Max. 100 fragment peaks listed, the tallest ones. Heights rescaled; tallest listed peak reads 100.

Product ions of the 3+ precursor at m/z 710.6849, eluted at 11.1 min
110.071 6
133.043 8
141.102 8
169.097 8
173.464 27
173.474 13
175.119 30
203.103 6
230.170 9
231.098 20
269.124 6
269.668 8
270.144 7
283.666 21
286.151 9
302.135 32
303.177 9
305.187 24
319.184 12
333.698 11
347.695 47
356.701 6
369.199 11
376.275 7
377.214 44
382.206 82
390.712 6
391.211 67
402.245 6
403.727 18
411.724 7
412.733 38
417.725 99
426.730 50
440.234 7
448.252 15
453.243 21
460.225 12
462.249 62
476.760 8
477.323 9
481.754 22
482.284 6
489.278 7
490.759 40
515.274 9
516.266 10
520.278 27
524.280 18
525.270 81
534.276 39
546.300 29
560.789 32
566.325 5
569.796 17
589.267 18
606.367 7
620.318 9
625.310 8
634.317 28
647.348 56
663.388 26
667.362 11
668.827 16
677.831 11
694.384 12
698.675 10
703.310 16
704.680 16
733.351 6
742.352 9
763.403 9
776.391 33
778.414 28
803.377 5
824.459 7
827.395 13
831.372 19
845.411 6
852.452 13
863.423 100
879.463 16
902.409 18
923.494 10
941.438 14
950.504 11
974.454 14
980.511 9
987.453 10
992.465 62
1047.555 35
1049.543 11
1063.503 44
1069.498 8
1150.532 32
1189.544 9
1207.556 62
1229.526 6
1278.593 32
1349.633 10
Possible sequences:
* [+229.1629]-AAH[+57.0215]AGSAAGSAESETGSVQR | moderate
Precursor neutral mass: 2129.033 Da
Marked peaks:
H immonium: 110.071
y1: 175.119
internal ET-CO: 203.103
intact tag: 230.170
internal ET: 231.098
b3^2: 283.666
y2-NH3: 286.151
y2: 303.177
b4^2: 319.184
b5^2: 347.695
b6-H2O^2: 382.206
b6^2: 391.211
y3: 402.245
b7-H2O^2: 417.725
b7^2: 426.730
b8-H2O^2: 453.243
b8^2: 462.249
b9-H2O^2: 481.754
y4: 489.278
b9^2: 490.759
b10-H2O^2: 525.270
b10^2: 534.276
y5: 546.300
b11-H2O^2: 560.789
b3: 566.325
b11^2: 569.796
b12-H2O^2: 625.310
b12^2: 634.317
y6: 647.348
b13-H2O^2: 668.827
b13^2: 677.831
b5: 694.384
precursor-H2O^3: 704.680
b14-H2O^2: 733.351
b14^2: 742.352
b6-H2O: 763.403
y7: 776.391
a7: 824.459
y8-H2O: 845.411
b7: 852.452
y8: 863.423
b8: 923.494
y9-H2O: 974.454
b9: 980.511
y9: 992.465
y10: 1063.503
y11: 1150.532
y12-H2O: 1189.544
y12: 1207.556
y13: 1278.593
y14: 1349.633

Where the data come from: The sample derives from Thermochaetoides thermophila. Sample details: strain: CGMCC 3.17990; material: mycelium; medium: CCM medium; time: 3 days growth; temperature: 30, 50 and 55 °C mixed in one TMT set; fraction: 1. Proteolysis was carried out with trypsin. Setup: Q Exactive Plus, HCD.